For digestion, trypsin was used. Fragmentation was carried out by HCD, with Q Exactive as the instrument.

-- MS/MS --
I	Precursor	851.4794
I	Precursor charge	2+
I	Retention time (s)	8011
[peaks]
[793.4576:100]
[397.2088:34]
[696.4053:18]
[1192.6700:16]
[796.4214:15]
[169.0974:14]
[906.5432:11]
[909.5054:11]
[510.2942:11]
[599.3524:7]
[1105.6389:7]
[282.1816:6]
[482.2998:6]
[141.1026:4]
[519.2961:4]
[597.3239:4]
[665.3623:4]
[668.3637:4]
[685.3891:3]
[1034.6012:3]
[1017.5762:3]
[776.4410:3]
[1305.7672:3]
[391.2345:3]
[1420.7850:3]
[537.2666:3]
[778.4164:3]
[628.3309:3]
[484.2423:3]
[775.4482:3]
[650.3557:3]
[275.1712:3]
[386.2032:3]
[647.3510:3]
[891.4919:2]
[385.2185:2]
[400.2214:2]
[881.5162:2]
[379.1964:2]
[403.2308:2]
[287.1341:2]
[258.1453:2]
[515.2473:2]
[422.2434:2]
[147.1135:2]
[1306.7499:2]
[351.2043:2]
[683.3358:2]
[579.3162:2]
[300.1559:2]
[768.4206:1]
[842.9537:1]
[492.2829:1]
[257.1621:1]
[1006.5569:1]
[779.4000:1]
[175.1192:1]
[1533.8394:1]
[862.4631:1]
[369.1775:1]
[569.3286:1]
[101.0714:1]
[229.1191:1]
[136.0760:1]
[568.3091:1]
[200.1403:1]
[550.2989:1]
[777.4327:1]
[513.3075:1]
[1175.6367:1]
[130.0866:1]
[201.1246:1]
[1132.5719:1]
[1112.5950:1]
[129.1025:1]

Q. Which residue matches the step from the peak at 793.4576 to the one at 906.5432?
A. gap=113.0856; residue=leucine or isoleucine (L/I); residue mass=113.0841

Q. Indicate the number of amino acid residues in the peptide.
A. Residue count: 16.

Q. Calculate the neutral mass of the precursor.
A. With 1.00728 as the proton mass, (m/z − 1.00728) × 2 = 1700.944 Da.

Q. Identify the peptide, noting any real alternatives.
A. PALDISAQLPPPVQQK
Certainty: confident, 99%

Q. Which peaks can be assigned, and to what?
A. 147.1135: y1, 275.1712: y2, 403.2308: y3, 599.3524: y5, 696.4053: y6, 793.4576: y7, 906.5432: y8, 1034.6012: y9, 1105.6389: y10, 1192.6700: y11, 1420.7850: y13, 169.0974: b2, 282.1816: b3, 397.2088: b4, 510.2942: b5, 597.3239: b6, 668.3637: b7, 796.4214: b8, 909.5054: b9, 1006.5569: b10, 129.1025: y1-H2O, 130.0866: y1-NH3, 257.1621: y2-H2O, 258.1453: y2-NH3, 385.2185: y3-H2O, 386.2032: y3-NH3, 1017.5762: y9-NH3, 1175.6367: y11-NH3, 379.1964: b4-H2O, 492.2829: b5-H2O, 579.3162: b6-H2O, 650.3557: b7-H2O, 778.4164: b8-H2O, 779.4000: b8-NH3, 891.4919: b9-H2O, 141.1026: a2, 482.2998: a5, 569.3286: a6, 881.5162: a9, 201.1246: internal IS, 229.1191: internal LD, 287.1341: internal SAQ, 300.1559: internal ALD, 391.2345: internal PPPV, 400.2214: internal ISAQ, 422.2434: internal PPVQ, 519.2961: internal PPPVQ, 550.2989: internal PPVQQ, 647.3510: internal PPPVQQ, 101.0714: immonium Q

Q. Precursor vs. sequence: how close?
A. The deviation from the calculated m/z of 851.4803 is -1.1 ppm.

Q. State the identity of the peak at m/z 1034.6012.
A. That's y9 at m/z 1034.6012, in other words the last 9 residues (QLPPPVQQK), charge 1+.

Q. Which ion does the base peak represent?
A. The peak at m/z 793.4576 is the ion y7, which here means the last 7 residues (PPPVQQK), charge 1+.

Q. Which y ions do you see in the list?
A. y1, y2, y3, y5, y6, y7, y8, y9, y10, y11 and y13.